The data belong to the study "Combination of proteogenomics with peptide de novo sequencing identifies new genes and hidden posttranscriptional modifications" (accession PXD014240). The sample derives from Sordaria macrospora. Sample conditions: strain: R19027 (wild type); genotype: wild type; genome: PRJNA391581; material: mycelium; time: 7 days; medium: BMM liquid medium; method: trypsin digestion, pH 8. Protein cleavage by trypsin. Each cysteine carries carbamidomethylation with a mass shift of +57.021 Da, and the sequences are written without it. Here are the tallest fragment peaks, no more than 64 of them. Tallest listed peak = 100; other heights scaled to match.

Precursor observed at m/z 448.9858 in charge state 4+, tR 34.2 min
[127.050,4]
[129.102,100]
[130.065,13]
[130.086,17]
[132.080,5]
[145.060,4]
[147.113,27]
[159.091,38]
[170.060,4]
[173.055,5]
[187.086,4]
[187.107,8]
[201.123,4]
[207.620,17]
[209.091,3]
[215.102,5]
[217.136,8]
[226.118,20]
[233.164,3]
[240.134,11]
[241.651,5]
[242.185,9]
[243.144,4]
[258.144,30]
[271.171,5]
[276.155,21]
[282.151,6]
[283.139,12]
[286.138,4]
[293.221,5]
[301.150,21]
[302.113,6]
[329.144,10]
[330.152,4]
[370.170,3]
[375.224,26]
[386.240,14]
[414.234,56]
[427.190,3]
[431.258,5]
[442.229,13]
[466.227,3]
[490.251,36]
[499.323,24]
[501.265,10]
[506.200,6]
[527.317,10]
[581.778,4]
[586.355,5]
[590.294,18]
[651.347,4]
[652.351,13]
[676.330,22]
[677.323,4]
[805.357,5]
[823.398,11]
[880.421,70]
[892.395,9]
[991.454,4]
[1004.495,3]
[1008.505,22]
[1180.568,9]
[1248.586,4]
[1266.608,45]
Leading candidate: IKGDISGNKGFWDVEK, probability 0.99
Elemental formula: C81H125N21O25
Share of listed intensity explained: 79%
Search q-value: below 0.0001
Taxon: Sordaria macrospora
Measured neutral mass: 1791.914 Da
Fragment matches:
[127.050,4] (int SG-18)
[129.102,100] (y1-18)
[130.065,13] (unassigned)
[130.086,17] (y1-17)
[132.080,5] (unassigned)
[145.060,4] (int SG)
[147.113,27] (y1)
[159.091,38] (imm W)
[170.060,4] (unassigned)
[173.055,5] (int GD)
[187.086,4] (unassigned)
[187.107,8] (int DV-28)
[201.123,4] (int IS)
[207.620,17] (b4^2)
[209.091,3] (unassigned)
[215.102,5] (int DV)
[217.136,8] (unassigned)
[226.118,20] (unassigned)
[233.164,3] (unassigned)
[240.134,11] (unassigned)
[241.651,5] (unassigned)
[242.185,9] (b2)
[243.144,4] (int NK)
[258.144,30] (y2-18)
[271.171,5] (unassigned)
[276.155,21] (y2)
[282.151,6] (unassigned)
[283.139,12] (unassigned)
[286.138,4] (int GDI)
[293.221,5] (unassigned)
[301.150,21] (int KGD)
[302.113,6] (int WD)
[329.144,10] (unassigned)
[330.152,4] (y5-17^2)
[370.170,3] (unassigned)
[375.224,26] (y3)
[386.240,14] (a4)
[414.234,56] (b4)
[427.190,3] (unassigned)
[431.258,5] (unassigned)
[442.229,13] (unassigned)
[466.227,3] (unassigned)
[490.251,36] (y4)
[499.323,24] (a5)
[501.265,10] (unassigned)
[506.200,6] (int GFWD)
[527.317,10] (b5)
[581.778,4] (y10-17^2)
[586.355,5] (unassigned)
[590.294,18] (y10^2)
[651.347,4] (unassigned)
[652.351,13] (b12^2)
[676.330,22] (y5)
[677.323,4] (unassigned)
[805.357,5] (unassigned)
[823.398,11] (y6)
[880.421,70] (y7)
[892.395,9] (unassigned)
[991.454,4] (unassigned)
[1004.495,3] (unassigned)
[1008.505,22] (y8)
[1180.568,9] (unassigned)
[1248.586,4] (y11-18)
[1266.608,45] (y11)